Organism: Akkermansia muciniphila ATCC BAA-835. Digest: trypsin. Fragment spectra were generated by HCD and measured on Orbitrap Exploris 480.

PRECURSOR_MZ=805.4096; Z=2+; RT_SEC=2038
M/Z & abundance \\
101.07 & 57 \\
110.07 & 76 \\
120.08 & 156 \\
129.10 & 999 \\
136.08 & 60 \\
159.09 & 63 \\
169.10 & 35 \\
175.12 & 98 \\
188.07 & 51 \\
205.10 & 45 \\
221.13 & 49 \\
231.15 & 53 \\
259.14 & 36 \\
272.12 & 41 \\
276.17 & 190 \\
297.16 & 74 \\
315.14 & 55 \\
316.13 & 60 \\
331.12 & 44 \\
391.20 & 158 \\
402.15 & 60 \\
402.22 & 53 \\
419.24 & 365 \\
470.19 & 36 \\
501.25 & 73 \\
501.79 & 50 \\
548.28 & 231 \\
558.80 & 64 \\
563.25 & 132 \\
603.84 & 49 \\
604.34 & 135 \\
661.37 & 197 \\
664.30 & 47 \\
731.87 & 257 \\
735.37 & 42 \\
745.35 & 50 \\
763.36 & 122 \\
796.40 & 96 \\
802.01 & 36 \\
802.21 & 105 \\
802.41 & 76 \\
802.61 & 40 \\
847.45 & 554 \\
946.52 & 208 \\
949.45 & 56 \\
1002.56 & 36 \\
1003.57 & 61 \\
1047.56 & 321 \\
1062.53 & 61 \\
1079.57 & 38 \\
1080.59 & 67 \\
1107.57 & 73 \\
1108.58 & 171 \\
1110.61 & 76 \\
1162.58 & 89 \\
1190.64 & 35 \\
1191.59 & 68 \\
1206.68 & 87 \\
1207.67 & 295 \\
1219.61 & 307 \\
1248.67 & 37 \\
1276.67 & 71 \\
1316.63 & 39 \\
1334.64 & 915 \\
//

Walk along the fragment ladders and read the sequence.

Charge 2+ and m/z 805.4096 put the neutral mass of the precursor at 1608.805 Da.

y series, reading in from the C-terminus, initial value water plus a proton (19.018):
y1 175.12: +156.10 = R
y3 419.24: +244.12 = tentatively F + P, or L/I + M, order unknown
y4 548.28: +129.04 = E
y5 661.37: +113.09 = L/I
y6 847.45: +186.08 = W
y7 946.52: +99.07 = V
y8 1047.56: +101.04 = T
y9 1162.58: +115.02 = D
y10 1219.61: +57.03 = G
y11 1334.64: +115.03 = D
From the final y ion to the full peptide (MH+): 275.17 = tentatively F + K, order unknown

b-ion ladder, read starting at the N-terminus, from a single proton (1.007):
b2 276.17: +275.16 = tentatively F + K, order unknown
b3 391.20: +115.03 = D
b5 563.25: +172.05 = tentatively D + G, order unknown
b6 664.30: +101.05 = T
b7 763.36: +99.06 = V
b8 949.45: +186.09 = W
b9 1062.53: +113.08 = L/I

That gives [gap 275.16]DGDTVWLE[gap 244.12]R; these steps do not settle the rest. Each L may be isoleucine.

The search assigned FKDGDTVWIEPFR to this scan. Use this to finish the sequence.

- FK: calculated 275.163, observed 275.16
- PF: calculated 244.121, observed 244.12
Peptide mass: 1608.794 Da (calculated).

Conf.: 99%
Peaks accounted for: 175.12: y1 | 419.24: y3 | 548.28: y4 | 661.37: y5 | 847.45: y6 | 946.52: y7 | 1047.56: y8 | 1162.58: y9 | 1219.61: y10 | 1334.64: y11 | 731.87: y12++ | 276.17: b2 | 391.20: b3 | 563.25: b5 | 664.30: b6 | 763.36: b7 | 949.45: b8 | 1062.53: b9 | 1316.63: y11-H2O | 259.14: b2-NH3 | 745.35: b7-H2O | 735.37: a7 | 796.40: parent-H2O++ | 120.08: imm(F) | 159.09: imm(W)